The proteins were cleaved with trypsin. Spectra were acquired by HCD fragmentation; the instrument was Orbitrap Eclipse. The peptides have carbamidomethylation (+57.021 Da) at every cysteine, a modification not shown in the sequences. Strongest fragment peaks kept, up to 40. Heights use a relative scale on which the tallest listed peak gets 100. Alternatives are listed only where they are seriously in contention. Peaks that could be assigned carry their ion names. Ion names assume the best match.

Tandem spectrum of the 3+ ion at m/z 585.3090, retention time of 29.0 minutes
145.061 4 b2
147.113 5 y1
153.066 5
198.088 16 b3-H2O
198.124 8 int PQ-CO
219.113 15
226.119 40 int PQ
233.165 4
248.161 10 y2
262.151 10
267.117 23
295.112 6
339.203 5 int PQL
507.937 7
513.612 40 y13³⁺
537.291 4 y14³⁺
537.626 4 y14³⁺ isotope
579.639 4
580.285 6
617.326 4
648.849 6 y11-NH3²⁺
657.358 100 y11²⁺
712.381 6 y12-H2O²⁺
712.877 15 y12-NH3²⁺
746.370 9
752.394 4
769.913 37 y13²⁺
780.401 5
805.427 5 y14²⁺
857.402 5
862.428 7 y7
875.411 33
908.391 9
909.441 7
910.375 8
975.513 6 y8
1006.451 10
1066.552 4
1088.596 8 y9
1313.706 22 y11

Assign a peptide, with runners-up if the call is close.
  GSAPQPQLLNNKEETK	confident